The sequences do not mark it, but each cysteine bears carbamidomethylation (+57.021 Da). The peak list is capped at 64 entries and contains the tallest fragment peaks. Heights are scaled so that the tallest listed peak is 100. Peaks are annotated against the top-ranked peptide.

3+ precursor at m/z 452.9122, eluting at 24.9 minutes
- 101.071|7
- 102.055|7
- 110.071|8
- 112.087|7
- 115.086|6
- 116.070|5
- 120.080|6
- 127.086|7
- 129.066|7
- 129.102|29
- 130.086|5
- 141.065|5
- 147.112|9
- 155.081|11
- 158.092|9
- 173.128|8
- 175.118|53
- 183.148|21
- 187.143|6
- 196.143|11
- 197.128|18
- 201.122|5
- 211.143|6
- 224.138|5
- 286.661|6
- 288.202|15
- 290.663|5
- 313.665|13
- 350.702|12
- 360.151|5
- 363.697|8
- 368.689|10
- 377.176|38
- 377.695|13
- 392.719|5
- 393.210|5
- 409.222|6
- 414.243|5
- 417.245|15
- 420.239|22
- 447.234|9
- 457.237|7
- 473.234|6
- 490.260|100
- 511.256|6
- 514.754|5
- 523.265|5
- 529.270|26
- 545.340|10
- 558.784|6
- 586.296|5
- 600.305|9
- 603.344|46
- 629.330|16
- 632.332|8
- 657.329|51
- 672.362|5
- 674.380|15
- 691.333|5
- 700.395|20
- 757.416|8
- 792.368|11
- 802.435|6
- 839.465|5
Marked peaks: 175.12 -> y1 +R, 377.18 -> y3 +SD, 490.26 -> y4 +L, 603.34 -> y5 +I, 700.40 -> y6 +P, 350.70 -> y6^2+, 757.42 -> y7 +G, 414.24 -> b3 +RKE, 529.27 -> b4 +D, 600.31 -> b5 +A, 657.33 -> b6 +G, 377.70 -> b7^2+ +P, 158.09 -> y1-NH3, 360.15 -> y3-NH3, 473.23 -> y4-NH3, 511.26 -> b4-H2O, 368.69 -> b7-H2O^2+, 629.33 -> a6, 447.23 -> precursor-NH3^3+, 101.07 -> internal AG-CO, 127.09 -> internal GP-CO, 129.07 -> internal AG, 155.08 -> internal GP, 173.13 -> internal LS-CO, 183.15 -> internal PI-CO, 201.12 -> internal LS, 211.14 -> internal PI, 102.06 -> immonium E, 112.09 -> immonium R-NH3
Sequence: RKEDAGPILSDR, 99%
Modified residues: none; Formula: C56H97N19O20; Monoisotopic mass: 1355.7157 Da; Mass error: -0.7 ppm; Explained intensity: 63%; Backbone bonds with an ion: 8 of 11; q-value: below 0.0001; Protein's organism: Mytilus edulis

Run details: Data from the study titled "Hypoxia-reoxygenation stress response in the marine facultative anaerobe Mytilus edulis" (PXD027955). The sample was taken from Mytilus edulis. The protease used was trypsin. Note that the instrument was Q Exactive.